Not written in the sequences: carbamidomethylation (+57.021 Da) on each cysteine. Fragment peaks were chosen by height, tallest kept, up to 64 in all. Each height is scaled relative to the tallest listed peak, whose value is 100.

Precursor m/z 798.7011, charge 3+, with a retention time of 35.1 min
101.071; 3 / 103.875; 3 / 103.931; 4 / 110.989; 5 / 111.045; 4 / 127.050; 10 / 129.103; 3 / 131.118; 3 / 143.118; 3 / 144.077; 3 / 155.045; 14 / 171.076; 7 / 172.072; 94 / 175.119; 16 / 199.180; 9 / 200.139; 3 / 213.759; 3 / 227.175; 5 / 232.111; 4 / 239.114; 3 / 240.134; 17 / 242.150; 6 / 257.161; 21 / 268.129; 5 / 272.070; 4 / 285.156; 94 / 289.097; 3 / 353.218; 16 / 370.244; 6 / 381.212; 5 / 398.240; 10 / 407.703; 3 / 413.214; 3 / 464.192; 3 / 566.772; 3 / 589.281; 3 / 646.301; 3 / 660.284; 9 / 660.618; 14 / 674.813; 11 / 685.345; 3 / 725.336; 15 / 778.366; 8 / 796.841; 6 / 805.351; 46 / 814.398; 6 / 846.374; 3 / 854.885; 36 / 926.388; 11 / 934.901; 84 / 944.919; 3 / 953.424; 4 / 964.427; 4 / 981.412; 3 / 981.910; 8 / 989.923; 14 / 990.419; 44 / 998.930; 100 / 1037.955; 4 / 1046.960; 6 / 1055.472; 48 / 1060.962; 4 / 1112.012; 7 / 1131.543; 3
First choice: GNLLQCVCTGNGRGEWKCER (prob. 0.99)
Molecular formula: C96H156N34O32S3 | Bond coverage: 14 of 19 | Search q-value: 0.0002 | Protein's organism: Mus musculus | Precursor neutral mass: 2393.081 Da | Stretches of unproven order: G1-N2, G12-R13, G14-E15, W16-K17, C18-E19
Fragment annotation: 175.119 y1, 464.192 y3, 778.366 y5, 964.427 y7, 589.281 y9^2+, 646.301 y10^2+, 674.813 y11^2+, 725.336 y12^2+, 805.351 y13^2+, 854.885 y14^2+, 934.901 y15^2+, 998.930 y16^2+, 1055.472 y17^2+, 1112.012 y18^2+, 172.072 b2, 285.156 b3, 398.240 b4, 796.841 y13-NH3^2+, 846.374 y14-NH3^2+, 926.388 y15-NH3^2+, 989.923 y16-H2O^2+, 990.419 y16-NH3^2+, 1046.960 y17-NH3^2+, 155.045 b2-NH3, 268.129 b3-NH3, 381.212 b4-NH3, 144.077 a2, 257.161 a3, 370.244 a4, 199.180 internal LL-CO, 227.175 internal LL, 242.150 internal LQ, 289.097 internal QC, 101.071 Q immonium

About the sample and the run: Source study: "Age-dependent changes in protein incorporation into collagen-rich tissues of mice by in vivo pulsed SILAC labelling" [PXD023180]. Organism: Mus musculus. Sample details: treatment: pulsed SILAC heavy lysine diet. The proteins underwent trypsin digestion. Fragmentation technique: HCD.